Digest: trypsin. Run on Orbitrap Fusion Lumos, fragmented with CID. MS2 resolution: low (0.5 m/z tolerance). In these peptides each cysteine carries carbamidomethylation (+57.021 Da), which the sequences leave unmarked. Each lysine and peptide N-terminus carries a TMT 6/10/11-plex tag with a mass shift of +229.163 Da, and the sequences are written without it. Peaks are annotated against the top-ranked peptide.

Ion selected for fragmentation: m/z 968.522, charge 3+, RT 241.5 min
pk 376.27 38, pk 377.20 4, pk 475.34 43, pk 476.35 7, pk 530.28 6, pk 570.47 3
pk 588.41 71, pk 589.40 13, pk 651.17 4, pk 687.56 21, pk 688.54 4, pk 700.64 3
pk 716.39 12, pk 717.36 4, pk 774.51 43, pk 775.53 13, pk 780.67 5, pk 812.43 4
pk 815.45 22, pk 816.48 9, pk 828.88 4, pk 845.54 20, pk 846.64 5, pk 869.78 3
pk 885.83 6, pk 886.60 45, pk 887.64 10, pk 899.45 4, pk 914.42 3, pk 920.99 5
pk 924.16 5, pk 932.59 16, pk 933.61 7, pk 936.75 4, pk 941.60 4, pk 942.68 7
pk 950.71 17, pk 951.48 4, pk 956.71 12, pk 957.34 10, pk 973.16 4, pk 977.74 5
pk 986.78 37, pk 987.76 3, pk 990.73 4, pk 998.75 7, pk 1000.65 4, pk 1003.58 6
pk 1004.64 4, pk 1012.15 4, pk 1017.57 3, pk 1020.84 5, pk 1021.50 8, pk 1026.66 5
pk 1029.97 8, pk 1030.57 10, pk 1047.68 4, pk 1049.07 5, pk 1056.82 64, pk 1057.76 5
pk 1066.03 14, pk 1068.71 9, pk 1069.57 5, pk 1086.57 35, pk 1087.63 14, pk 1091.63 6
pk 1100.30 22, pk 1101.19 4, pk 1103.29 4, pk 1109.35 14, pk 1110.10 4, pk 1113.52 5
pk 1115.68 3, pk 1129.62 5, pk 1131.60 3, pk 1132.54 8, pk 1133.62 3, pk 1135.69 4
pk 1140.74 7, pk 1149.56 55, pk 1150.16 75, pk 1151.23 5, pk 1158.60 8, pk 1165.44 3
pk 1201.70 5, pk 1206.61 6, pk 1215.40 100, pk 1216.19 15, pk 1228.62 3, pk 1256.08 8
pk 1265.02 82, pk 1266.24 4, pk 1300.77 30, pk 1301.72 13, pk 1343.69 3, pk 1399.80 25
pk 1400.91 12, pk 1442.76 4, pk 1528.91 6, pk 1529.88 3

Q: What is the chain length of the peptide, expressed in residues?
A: Length: 22 residues.

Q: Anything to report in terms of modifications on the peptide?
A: Negative.

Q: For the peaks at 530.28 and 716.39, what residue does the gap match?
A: It works out to 186.11, which fits tryptophan (W) (residue mass 186.08).

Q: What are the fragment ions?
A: 376.27 (y1), 475.34 (y2), 588.41 (y3), 687.56 (y4), 774.51 (y5), 845.54 (y6), 932.59 (y7), 1003.58 (y8), 530.28 (b2), 716.39 (b3), 815.45 (b4), 1086.57 (b7), 1201.70 (b8), 1300.77 (b9), 1399.80 (b10), 1528.91 (b11), 886.60 (b13^2), 986.78 (b15^2), 1029.97 (b16^2), 1109.35 (b18^2), 1158.60 (b19^2), 1215.40 (b20^2), 1265.02 (b21^2), 1115.68 (y9-NH3), 1056.82 (b17-H2O^2), 1100.30 (b18-H2O^2), 1149.56 (b19-H2O^2), 377.20 (y1 iso1), 476.35 (y2 iso1), 589.40 (y3 iso1), 717.36 (b3 iso1), 775.53 (y5 iso1), 816.48 (b4 iso1), 846.64 (y6 iso1), 933.61 (y7 iso1), 1004.64 (y8 iso1), 1087.63 (b7 iso1), 1301.72 (b9 iso1), 1400.91 (b10 iso1), 1529.88 (b11 iso1)

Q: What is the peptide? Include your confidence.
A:
- NWWVASIDVVENEEASASVIVK, 99%

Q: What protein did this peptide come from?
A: Dihydropteridine reductase (Qdpr, P11348), residues 31 to 52.

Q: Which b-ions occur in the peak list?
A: b2, b3, b4, b7, b8, b9, b10, b11, b13, b15, b16, b18, b19, b20 and b21.

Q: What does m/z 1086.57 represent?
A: mz=1086.57; ion=b7; description=the first 7 residues (NWWVASI), charge 1+

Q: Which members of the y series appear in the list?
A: y1, y2, y3, y4, y5, y6, y7 and y8.